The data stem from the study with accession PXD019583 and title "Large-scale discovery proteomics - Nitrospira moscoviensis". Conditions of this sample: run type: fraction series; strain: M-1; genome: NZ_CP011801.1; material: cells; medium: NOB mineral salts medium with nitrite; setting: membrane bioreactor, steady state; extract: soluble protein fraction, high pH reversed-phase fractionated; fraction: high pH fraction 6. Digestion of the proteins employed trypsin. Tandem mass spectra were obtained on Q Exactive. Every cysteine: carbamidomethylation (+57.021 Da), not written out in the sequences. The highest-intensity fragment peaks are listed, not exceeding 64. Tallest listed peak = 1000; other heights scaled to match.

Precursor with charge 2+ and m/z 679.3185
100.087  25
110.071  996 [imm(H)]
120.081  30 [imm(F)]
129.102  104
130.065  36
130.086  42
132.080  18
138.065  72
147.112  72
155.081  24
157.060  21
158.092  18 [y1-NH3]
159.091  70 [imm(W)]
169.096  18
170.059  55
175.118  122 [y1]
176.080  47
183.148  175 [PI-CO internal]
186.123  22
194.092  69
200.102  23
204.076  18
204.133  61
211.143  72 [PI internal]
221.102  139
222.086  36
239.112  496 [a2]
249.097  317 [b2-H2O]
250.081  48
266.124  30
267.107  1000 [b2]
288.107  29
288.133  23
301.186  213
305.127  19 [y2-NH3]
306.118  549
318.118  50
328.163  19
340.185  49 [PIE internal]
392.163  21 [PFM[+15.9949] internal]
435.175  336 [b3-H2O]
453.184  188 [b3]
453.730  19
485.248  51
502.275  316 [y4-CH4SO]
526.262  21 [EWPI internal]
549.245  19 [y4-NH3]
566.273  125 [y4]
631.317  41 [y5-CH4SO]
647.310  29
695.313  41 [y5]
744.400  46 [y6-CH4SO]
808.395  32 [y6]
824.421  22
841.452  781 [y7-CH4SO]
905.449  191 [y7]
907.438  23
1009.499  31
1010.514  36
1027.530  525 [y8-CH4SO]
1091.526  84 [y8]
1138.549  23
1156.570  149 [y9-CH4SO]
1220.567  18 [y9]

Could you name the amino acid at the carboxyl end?
Arginine (R)

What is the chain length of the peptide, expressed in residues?
10 residues.

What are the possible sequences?
1) HEWPIEPFM[+15.9949]R (confident, 99%)

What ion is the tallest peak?
You are looking at b2 at m/z 267.107, which corresponds to the first 2 residues (HE), charge 1+.